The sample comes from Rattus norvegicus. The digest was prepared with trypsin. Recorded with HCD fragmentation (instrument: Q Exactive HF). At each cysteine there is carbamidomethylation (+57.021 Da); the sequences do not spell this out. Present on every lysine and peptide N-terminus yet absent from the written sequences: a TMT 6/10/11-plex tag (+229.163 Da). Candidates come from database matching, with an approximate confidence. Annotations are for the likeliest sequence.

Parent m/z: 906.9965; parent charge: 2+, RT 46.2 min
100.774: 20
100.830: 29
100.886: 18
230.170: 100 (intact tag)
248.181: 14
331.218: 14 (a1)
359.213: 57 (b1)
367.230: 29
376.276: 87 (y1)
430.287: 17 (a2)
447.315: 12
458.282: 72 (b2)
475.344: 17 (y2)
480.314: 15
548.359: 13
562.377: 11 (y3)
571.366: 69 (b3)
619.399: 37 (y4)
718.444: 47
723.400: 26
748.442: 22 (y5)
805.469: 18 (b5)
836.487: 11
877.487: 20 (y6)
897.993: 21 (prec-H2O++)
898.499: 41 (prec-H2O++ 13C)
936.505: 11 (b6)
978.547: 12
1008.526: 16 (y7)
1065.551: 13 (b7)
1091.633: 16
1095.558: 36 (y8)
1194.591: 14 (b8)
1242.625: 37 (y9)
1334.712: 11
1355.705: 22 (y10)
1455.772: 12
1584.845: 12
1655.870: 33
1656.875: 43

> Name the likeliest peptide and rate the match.
  EVIFSMEEGSVK	confident

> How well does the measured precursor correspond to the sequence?
The theoretical m/z is 906.9945, which gives an error of +2.2 ppm.

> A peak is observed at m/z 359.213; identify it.
The signal at m/z 359.213 is annotated b1: the first residue (E), charge 1+.

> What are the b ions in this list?
b1, b2, b3, b5, b6, b7 and b8.

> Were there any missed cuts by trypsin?
None were missed.